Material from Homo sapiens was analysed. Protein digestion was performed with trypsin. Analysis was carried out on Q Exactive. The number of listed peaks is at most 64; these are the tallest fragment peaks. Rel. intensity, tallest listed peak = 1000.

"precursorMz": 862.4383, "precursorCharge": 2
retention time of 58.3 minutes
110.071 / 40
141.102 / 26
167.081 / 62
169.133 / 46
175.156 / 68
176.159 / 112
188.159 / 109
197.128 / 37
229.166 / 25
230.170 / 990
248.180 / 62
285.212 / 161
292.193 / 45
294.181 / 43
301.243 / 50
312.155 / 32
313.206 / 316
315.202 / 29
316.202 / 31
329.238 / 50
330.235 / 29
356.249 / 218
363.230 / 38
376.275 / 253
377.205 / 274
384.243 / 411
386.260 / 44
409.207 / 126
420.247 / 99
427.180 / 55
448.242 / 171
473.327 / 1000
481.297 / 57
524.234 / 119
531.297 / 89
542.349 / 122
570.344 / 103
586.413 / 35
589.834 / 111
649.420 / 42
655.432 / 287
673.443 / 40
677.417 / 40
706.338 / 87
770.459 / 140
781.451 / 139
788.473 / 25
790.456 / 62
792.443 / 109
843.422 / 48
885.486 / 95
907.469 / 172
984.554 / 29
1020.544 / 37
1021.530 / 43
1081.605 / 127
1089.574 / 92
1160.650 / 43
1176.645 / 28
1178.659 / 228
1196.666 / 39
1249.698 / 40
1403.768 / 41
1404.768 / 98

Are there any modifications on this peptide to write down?
Yes. Present: a TMT 6/10/11-plex tag on the N-terminus, oxidation on M1, phosphorylation on S9 and a TMT 6/10/11-plex tag on K11.

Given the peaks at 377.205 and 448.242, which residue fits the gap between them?
The residue matching the gap of 71.037 is alanine (A), residue mass 71.037.

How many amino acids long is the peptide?
The peptide is 11 residues long.

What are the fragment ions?
y1 +K(tmt) at 376.28, y2 +P at 473.33, b1 +(tmt)-M(ox) at 377.21, b2 +A at 448.24, y3-H3PO4 at 542.35, y4-H3PO4 at 655.43, y5-H3PO4 at 770.46, y6-H3PO4 at 885.49, y7-H3PO4 at 984.55, y8-H3PO4 at 1081.61, y9-H3PO4 at 1178.66, y9-H3PO4++ at 589.83, y10-H3PO4 at 1249.70, b2-CH4SO at 384.24, b3-CH4SO at 481.30, b5-CH4SO at 677.42, b6-CH4SO at 792.44, b7-CH4SO at 907.47, a2 at 420.25, internal-PPV at 294.18, internal-PVD at 312.16, internal-PPVD at 409.21, internal-PVDD at 427.18, internal-PPVDD at 524.23, whole tag at 230.17

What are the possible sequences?
1. (tmt)-M(ox)APPVDDLS(ph)PK(tmt) [very high]

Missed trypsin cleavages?
None were missed.

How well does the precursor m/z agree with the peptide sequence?
m/z (calc) = 862.4407; error = -2.8 ppm.